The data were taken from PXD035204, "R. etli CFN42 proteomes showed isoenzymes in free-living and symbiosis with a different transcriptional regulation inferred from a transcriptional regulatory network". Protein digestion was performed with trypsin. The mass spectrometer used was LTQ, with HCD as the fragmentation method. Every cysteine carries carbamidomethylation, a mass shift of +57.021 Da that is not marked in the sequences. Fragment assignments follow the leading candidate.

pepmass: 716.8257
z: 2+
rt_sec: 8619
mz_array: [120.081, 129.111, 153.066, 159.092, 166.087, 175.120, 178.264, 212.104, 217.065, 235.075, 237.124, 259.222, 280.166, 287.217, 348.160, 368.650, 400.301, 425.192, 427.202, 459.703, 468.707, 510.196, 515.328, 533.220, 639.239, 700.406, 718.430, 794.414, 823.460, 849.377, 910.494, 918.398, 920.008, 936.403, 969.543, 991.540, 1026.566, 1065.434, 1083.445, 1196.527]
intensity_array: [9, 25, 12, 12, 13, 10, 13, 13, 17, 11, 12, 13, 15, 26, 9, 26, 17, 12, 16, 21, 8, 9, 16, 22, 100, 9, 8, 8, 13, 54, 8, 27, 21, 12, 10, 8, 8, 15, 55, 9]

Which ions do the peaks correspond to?
imm. F = 120.081, y1 = 166.087, SM[Oxidation]-H2O internal = 217.065, SM[Oxidation] internal = 235.075, y2 = 237.124, LSM[Oxidation] internal = 348.160, b7(2+) = 368.650, b8(2+) = 425.192, b9-H2O(2+) = 459.703, b9(2+) = 468.707, b5 = 510.196, b10-H2O(2+) = 533.220, b6 = 639.239, y7 = 794.414, b8 = 849.377, b9-H2O = 918.398, b9 = 936.403, b10-H2O = 1065.434, b10 = 1083.445, b11 = 1196.527

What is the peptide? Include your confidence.
HADDAEPLSM[Oxidation]LAF (99%)

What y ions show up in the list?
y1, y2 and y7.

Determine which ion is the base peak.
m/z 639.239 is assigned as b6, that is, the first 6 residues (HADDAE), charge 1+.

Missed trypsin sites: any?
None.

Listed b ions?
b5, b6, b7, b8, b9, b10 and b11.